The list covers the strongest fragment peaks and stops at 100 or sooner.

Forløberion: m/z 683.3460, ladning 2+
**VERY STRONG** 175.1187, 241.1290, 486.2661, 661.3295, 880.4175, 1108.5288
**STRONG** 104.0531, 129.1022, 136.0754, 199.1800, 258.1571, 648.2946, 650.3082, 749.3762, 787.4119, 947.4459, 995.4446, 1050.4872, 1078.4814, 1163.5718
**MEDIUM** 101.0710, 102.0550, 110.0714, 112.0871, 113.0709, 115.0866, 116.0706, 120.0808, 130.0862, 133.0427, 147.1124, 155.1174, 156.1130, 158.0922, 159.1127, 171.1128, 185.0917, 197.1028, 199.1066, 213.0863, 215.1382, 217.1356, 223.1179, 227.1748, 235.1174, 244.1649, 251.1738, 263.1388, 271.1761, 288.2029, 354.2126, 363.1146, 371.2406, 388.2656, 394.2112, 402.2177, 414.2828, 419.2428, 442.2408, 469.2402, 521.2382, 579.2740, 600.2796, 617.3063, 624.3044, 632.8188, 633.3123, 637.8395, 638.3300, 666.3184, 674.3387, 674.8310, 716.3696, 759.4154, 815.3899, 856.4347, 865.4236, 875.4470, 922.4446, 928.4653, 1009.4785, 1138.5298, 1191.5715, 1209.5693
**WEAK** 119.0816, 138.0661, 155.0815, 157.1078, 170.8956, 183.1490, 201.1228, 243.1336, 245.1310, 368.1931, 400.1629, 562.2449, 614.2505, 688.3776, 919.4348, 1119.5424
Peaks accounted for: y(1) (175.1187); y(2) (288.2029); y(3) (419.2428); y(4) (579.2740); y(5) (650.3082); y(6) (749.3762); y(7) (880.4175); y(8) (995.4446); y(9) (1108.5288); y(10)^2 (632.8188); b(2) (258.1571); b(3) (371.2406); b(4) (486.2661); b(5) (617.3063); b(6) (716.3696); b(7) (787.4119); b(7)^2 (394.2112); b(8) (947.4459); b(9) (1078.4814); b(10) (1191.5715); y(1)-18 (157.1078); y(1)-17 (158.0922); y(2)-17 (271.1761); y(3)-17 (402.2177); y(4)-17 (562.2449); y(10)-17^2 (624.3044); b(2)-17 (241.1290); b(3)-17 (354.2126); b(4)-17 (469.2402); b(5)-17 (600.2796); a(6) (688.3776); a(7) (759.4154); a(9) (1050.4872); a(10) (1163.5718); parent-18^2 (674.3387); parent-17^2 (674.8310); internal VA (171.1128); internal MI-28 (217.1356); internal MI (245.1310); internal AC[+57.0215]M (363.1146); immonium M (104.0531); immonium R-17 (112.0871); immonium C(cam) (133.0427)
First choice: TRLDMVAC[+57.0215]MIR
ID confidence: 99%
Modifications: carbamidomethylation on C8; Elemental formula: C55H100N18O16S3; Theoretical neutral mass: 1364.6727 Da; Precursor mass error: +3.5 ppm; Intensity explained: 64%; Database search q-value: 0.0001; Source protein: AAEL010345-PA (AaeL_AAEL010345, A0A1S4FPZ5); Precursor neutral mass: 1364.677 Da; Order not fixed by the main ion series: none

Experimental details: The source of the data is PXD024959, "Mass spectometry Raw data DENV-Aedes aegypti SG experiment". The study's record names Aedes aegypti and Dengue virus. Protease used: trypsin.